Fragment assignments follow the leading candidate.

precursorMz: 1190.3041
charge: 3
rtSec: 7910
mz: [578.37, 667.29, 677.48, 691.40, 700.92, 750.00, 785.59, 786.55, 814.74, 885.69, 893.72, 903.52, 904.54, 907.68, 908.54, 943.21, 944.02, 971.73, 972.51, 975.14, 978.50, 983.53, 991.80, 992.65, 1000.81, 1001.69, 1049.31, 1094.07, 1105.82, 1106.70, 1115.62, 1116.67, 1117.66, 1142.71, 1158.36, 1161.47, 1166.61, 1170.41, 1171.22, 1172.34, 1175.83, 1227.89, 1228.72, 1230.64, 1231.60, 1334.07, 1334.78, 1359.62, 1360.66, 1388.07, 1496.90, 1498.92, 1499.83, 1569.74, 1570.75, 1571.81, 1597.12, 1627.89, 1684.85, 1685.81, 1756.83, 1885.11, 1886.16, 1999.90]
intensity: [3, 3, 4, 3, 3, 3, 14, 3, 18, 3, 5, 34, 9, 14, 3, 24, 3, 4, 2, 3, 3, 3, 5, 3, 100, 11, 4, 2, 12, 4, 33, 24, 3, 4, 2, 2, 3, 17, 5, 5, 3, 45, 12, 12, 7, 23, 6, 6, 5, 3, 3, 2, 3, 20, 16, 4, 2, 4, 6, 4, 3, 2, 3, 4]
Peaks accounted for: 578.37 (y3 +MAK[TMT6plex]) | 677.48 (y4 +V) | 903.52 (y6 +PE) | 1115.62 (y8 +PD) | 1230.64 (y9 +D) | 1359.62 (y10 +E) | 1569.74 (y12 +PI) | 1684.85 (y13 +D) | 785.59 (b3 +[TMT6plex]-VK[TMT6plex]V) | 1142.71 (b6 +WGN) | 1498.92 (b10) | 750.00 (b10++) | 1627.89 (b11 +E) | 814.74 (b11++) | 907.68 (b12++ +W) | 1885.11 (b13 +A) | 943.21 (b13++) | 1000.81 (b14++ +D) | 1049.31 (b15++ +P) | 1105.82 (b16++ +I) | 1170.41 (b17++ +E) | 1227.89 (b18++ +D) | 1334.07 (b20++ +PD) | 786.55 (b3 iso1) | 904.54 (y6 iso1) | 1116.67 (y8 iso1) | 1231.60 (y9 iso1) | 1360.66 (y10 iso1) | 1499.83 (b10 iso1) | 1570.75 (y12 iso1) | 1685.81 (y13 iso1) | 1886.16 (b13 iso1)
Best hit: [TMT6plex]-VK[TMT6plex]VWGNVGTVEWADPIEDPDPEVMAK[TMT6plex]
Assignment confidence: confident, 99%
Modifications: a TMT 6/10/11-plex tag on the N-terminus, a TMT 6/10/11-plex tag on K2 and a TMT 6/10/11-plex tag on K26
Intensity explained: 80%
Backbone bonds with an ion: 14 of 25
Source protein: Heterogeneous nuclear ribonucleoprotein Q (SYNCRIP, O60506)
Location: 311-336
Protein's organism: Homo sapiens
Order not fixed by the main ion series: V1-V3, W4-N6, V7-V10, P19-D20, P21-E22, M24-K26

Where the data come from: Sample species: Homo sapiens. Sample details: fraction: 18. Digestion protease: trypsin. Instrument and fragmentation method: Orbitrap Fusion Lumos, CID. Fragments were measured at unit resolution, so match them within 0.5 m/z.